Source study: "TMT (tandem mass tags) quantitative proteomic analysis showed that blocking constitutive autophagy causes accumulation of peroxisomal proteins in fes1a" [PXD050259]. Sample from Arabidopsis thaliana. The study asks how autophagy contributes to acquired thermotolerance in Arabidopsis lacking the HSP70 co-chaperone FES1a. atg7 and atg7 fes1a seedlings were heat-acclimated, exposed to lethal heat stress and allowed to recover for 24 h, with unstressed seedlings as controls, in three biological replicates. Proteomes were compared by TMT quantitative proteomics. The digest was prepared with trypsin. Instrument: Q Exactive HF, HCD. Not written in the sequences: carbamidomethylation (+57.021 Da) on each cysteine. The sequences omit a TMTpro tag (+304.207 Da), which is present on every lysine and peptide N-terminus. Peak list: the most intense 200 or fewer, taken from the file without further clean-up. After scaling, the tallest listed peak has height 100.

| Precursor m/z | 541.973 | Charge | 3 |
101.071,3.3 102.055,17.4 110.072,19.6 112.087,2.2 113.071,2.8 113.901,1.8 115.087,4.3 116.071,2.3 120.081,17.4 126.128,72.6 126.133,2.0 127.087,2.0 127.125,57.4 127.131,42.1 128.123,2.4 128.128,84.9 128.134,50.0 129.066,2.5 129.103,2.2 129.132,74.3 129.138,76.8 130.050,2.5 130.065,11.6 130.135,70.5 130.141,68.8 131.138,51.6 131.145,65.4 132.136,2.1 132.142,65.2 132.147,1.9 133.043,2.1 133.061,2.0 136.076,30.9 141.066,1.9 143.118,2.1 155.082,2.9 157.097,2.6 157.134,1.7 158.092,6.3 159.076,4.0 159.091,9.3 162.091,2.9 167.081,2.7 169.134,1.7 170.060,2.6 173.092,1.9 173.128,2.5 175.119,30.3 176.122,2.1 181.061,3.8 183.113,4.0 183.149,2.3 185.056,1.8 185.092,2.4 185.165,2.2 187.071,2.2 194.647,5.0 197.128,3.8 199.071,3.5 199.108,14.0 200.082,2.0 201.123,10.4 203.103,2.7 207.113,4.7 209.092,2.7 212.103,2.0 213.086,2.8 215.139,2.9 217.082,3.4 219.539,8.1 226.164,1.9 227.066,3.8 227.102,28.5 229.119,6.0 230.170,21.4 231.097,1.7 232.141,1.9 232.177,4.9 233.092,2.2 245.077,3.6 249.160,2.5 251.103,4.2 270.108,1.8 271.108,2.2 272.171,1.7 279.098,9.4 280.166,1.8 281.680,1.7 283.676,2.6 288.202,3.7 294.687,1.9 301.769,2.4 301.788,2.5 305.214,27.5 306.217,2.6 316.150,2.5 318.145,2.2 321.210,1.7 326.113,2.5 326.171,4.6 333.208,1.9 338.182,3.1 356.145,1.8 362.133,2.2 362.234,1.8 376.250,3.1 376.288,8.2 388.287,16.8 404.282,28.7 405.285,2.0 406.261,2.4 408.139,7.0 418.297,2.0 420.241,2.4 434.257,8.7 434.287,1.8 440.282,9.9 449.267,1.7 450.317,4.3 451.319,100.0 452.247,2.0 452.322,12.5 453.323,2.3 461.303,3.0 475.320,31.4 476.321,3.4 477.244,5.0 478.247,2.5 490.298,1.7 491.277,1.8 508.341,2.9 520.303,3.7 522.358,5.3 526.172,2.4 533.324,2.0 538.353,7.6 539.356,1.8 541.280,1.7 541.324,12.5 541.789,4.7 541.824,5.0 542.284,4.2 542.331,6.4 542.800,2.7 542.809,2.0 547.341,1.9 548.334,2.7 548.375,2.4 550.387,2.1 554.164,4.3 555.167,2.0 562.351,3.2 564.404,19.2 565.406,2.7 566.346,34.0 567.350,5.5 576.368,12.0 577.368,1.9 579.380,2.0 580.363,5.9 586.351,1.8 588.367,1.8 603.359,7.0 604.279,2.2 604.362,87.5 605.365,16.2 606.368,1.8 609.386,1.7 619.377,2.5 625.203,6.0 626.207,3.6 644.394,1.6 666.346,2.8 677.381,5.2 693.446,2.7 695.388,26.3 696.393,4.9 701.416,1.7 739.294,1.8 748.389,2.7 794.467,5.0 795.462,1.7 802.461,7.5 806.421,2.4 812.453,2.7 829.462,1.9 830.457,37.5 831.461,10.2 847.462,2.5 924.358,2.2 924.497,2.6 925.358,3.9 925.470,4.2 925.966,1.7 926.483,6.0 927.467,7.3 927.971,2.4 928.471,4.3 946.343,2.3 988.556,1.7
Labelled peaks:
ion	m/z
y1	451.319
y1++	226.164
y2	566.346
y2++	283.676
y3	695.388
b1	404.282
b2	475.320
b3	604.362
b4	701.416
b5	830.457
y2-H2O	548.334
y3-H2O	677.381
b3-H2O	586.351
b5-H2O	812.453
a1	376.288
a3	576.368
a5	802.461
int(EP-CO)	199.108
int(EV-CO)	201.123
int(EP-H2O)	209.092
int(ED-CO)	217.082
int(ED-H2O)	227.066
int(EP)	227.102
int(EV)	229.119
int(ED)	245.077
int(PEV)	326.171
int(EPE)	356.145
Imm-E	102.055
whole tag	305.214
tag reporter	126.128
tag reporter	126.133
tag reporter	127.125
tag reporter	127.131
tag reporter	128.123
tag reporter	128.128
tag reporter	128.134
tag reporter	129.132
tag reporter	129.138
tag reporter	130.135
tag reporter	130.141
tag reporter	131.138
tag reporter	131.145
tag reporter	132.136
tag reporter	132.142
tag reporter	132.147
whole tag M+1	306.217
b1 M+1	405.285
y1 M+1	452.322
y1 M+2	453.323
b2 M+1	476.321
y2 M+1	567.350
a3 M+1	577.368
b3 M+1	605.365
b3 M+2	606.368
y3 M+1	696.393
b5 M+1	831.461
Proposed peptide: VAEPEVEDK (high, 99%)
Modified residues: only the fixed ones
Molecular formula: C59[13C]14H120N12[15N]4O24
Explained intensity: 69%
Cleavages seen: 8 of 8
Observed mass: 1622.897 Da